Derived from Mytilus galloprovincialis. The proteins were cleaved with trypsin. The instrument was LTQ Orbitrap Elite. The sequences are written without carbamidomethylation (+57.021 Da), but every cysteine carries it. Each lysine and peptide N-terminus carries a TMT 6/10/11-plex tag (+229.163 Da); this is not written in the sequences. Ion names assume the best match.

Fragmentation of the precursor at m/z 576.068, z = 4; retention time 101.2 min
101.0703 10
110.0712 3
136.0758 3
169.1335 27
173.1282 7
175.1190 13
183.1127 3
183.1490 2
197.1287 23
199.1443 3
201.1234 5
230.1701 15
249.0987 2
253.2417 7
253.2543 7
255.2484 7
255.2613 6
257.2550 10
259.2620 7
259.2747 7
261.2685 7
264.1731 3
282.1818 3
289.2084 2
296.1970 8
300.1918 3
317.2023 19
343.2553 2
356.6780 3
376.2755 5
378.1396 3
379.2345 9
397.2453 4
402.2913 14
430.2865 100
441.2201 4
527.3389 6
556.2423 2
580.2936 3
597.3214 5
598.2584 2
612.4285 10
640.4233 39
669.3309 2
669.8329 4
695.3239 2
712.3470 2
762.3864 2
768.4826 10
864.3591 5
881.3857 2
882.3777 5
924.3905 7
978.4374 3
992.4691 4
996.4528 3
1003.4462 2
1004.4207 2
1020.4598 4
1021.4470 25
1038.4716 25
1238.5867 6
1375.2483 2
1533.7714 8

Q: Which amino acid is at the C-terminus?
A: It is arginine (R).

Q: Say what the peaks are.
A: y_1 at 175.12, y_3 at 441.22, y_4 at 597.32, y_5 at 712.35, y_5++ at 356.68, y_9 at 1038.47, y_11 at 1238.59, y_12++ at 669.33, y_14 at 1533.77, b_1 at 317.20, b_2 at 430.29, b_3 at 527.34, b_4 at 640.42, b_5 at 768.48, y_4-NH3 at 580.29, y_5-NH3 at 695.32, y_8-NH3 at 924.39, y_9-H2O at 1020.46, y_9-NH3 at 1021.45, a_1 at 289.21, a_2 at 402.29, a_4 at 612.43, int. PV-CO at 169.13, int. VT-CO at 173.13, int. VT-H2O at 183.11, int. PV at 197.13, int. VV at 199.14, int. VT at 201.12, int. VVT-H2O at 282.18, int. PVV at 296.20, int. VVT at 300.19, int. PVVT at 397.25, int. PGGDDR at 598.26, immonium Q at 101.07, immonium H at 110.07, intact tag at 230.17

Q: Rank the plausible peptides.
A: SIPIQPVVTVPGGDDRHER (99%)